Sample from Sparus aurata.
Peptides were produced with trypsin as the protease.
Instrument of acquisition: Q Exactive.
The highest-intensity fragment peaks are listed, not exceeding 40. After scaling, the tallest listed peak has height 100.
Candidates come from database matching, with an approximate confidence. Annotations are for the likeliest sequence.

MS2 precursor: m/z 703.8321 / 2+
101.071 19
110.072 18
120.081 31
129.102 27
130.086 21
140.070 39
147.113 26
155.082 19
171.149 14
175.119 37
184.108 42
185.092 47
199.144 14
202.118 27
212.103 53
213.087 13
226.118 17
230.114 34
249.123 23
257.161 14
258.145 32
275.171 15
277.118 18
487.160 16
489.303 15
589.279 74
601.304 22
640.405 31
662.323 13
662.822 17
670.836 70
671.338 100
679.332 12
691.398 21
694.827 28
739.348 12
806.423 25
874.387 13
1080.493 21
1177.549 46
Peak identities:
ion	m/z
y1	147.113
y2	275.171
y4	489.303
y6	691.398
y7	806.423
y9	1080.493
y10	1177.549
y10 2+	589.279
b2	230.114
y1-H2O	129.102
y1-NH3	130.086
y2-H2O	257.161
y2-NH3	258.145
b2-H2O	212.103
b2-NH3	213.087
a1	101.071
a2	202.118
p-H2O 2+	694.827
int(PNC[+57.0215]D)	487.160
Match: QTPNC[+57.0215]DTTTLQK
Est. probability: 0.99
Calculated monoisotopic mass: 1405.6507 Da
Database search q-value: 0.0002
Organism: Sparus aurata
Observed mass: 1405.650 Da
Stretches of unproven order: Q1-T2, N4-C5, T9-L10